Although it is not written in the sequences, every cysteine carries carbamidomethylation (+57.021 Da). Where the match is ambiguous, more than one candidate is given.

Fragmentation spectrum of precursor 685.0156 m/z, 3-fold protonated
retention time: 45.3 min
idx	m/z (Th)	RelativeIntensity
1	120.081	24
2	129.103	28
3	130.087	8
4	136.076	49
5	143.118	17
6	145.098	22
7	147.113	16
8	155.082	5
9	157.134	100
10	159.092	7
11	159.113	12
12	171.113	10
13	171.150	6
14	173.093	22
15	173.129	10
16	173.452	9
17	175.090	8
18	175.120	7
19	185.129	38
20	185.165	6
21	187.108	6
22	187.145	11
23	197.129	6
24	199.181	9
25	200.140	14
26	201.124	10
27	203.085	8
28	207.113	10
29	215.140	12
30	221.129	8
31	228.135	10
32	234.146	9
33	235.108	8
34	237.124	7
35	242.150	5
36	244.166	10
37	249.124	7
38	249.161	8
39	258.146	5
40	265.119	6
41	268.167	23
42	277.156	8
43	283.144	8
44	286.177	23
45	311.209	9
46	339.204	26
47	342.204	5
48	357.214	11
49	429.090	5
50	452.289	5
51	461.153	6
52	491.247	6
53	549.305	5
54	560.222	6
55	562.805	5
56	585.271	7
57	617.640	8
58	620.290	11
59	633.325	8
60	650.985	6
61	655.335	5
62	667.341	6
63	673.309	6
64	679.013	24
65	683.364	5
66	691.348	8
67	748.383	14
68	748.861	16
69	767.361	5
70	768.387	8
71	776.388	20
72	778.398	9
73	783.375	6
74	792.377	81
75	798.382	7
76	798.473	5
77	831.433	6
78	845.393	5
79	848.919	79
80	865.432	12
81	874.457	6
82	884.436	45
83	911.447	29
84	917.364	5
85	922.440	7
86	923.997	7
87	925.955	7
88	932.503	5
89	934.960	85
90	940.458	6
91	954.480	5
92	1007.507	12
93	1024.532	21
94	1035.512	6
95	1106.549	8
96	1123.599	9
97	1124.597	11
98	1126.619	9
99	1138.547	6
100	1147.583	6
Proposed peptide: ALTALSDEEVIYKEEQSK
Confidence in the match: 0.99
Monoisotopic mass: 2052.0263 Da | Mass error: -0.6 ppm | Bond coverage: 14 of 17 | Neutral mass: 2052.025 Da | Specificity: one end was not made by the enzyme
Explained peaks: 129.103 = y1-H2O; 130.087 = y1-NH3; 136.076 = imm. Y; 147.113 = y1; 157.134 = a2; 173.093 = y3-NH3++; 173.129 = internal-LS-CO; 185.129 = b2; 187.145 = internal-LT-CO; 197.129 = internal-LT-H2O; 201.124 = internal-LS; 215.140 = internal-LT; 234.146 = y2; 237.124 = y4-H2O++; 249.161 = internal-IY-CO; 258.146 = internal-KE; 268.167 = b3-H2O; 277.156 = internal-IY; 286.177 = b3; 339.204 = b4-H2O; 342.204 = internal-EVI; 357.214 = b4; 452.289 = b5-H2O; 461.153 = internal-SDEE; 491.247 = y4; 620.290 = y5; 679.013 = prec-H2O+++; 691.348 = y11++; 748.383 = y6; 748.861 = y12++; 792.377 = y13++; 848.919 = y14++; 884.436 = y15++; 911.447 = y7; 925.955 = y16-H2O++; 934.960 = y16++; 1007.507 = y8-NH3; 1024.532 = y8; 1123.599 = y9; 1124.597 = y9 M+1

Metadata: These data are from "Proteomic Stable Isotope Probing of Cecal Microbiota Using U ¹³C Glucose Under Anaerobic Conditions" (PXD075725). The sample: organism: mouse cecal microbiota; treatment: 100% U-13C glucose labelling; medium: deoxygenated M9 medium with 0.3 g/L sodium thioglycolate; setting: anaerobic incubation. Protein digestion was performed with trypsin. Acquisition: HCD on Orbitrap Fusion Lumos.